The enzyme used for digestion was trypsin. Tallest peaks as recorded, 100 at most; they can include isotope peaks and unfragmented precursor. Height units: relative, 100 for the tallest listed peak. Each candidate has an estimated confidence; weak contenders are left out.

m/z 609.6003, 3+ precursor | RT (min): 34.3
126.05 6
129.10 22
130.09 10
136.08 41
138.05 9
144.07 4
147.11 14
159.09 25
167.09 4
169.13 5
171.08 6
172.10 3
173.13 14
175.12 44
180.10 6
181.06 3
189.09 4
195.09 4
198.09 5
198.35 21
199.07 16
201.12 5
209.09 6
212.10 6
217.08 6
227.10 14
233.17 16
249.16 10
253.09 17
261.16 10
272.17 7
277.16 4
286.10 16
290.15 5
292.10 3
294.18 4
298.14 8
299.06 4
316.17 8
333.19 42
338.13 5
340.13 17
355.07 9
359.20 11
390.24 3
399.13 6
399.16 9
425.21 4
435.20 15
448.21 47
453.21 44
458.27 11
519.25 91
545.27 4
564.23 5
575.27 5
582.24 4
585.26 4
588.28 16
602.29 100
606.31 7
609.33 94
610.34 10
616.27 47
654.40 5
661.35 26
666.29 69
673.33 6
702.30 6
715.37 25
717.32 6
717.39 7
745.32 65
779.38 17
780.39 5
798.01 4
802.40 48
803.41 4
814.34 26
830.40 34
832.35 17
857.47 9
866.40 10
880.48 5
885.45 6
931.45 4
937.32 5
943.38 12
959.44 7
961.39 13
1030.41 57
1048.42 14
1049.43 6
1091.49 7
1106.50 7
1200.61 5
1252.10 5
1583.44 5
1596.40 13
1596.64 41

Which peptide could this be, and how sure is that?
HDSLYESESIM[Oxidation]AGTDR
Conf.: 0.99

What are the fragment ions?
136.08 Imm-Y, 173.13 int SL-CO, 175.12 y1, 189.09 int ES-CO, 199.07 int ES-H2O, 201.12 int SL, 217.08 int ES, 249.16 int LY-CO, 253.09 b2, 277.16 int LY, 290.15 y2, 340.13 b3, 425.21 a4, 435.20 b4-H2O, 448.21 y4, 453.21 b4, 519.25 y5, 588.28 a5, 602.29 y6-CH4SO, 616.27 b5, 666.29 y6, 715.37 y7-CH4SO, 717.32 a6, 745.32 b6, 802.40 y8-CH4SO, 803.41 y8-CH4SO isotope, 814.34 b7-H2O, 832.35 b7, 866.40 y8, 931.45 y9-CH4SO, 943.38 b8-H2O, 961.39 b8, 1030.41 b9-H2O, 1048.42 b9

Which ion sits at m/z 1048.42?
The peak at m/z 1048.42 belongs to b9, i.e. the first 9 residues (HDSLYESES), charge 1+.